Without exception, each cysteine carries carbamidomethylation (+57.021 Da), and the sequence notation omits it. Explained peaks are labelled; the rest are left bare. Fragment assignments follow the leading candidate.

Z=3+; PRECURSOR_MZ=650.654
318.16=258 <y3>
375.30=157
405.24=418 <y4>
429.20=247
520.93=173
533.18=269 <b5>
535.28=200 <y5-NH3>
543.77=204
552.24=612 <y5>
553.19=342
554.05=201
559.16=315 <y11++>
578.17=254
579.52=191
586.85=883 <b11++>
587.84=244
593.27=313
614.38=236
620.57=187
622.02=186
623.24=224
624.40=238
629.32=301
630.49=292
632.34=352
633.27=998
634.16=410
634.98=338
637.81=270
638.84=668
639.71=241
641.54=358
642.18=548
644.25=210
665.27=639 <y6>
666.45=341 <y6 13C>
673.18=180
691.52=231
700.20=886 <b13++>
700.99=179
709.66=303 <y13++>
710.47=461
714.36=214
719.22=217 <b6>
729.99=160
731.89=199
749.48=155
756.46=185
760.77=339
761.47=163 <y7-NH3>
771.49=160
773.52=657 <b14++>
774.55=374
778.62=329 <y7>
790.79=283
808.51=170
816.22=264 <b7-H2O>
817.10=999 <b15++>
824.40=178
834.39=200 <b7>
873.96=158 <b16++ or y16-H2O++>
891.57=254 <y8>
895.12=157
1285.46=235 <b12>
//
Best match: GQM[Oxidation]EAWDGPALLLFSNGK
Est. probability: 99%
Modified residues: oxidation on M3
Molecular formula: C87H132N22O27S
Calculated mass: 1948.9353 Da
Cleavages seen: 9 of 17
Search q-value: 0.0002
Measured neutral mass: 1948.940 Da

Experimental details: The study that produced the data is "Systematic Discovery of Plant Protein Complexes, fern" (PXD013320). This sample is of Ceratopteris richardii origin. Sample conditions: run type: fraction series; material: frond extract; extract: native extract, size exclusion chromatography. enzyme=trypsin. MS/MS acquired on Orbitrap Fusion. Fragments were measured at unit resolution, so match them within 0.5 m/z.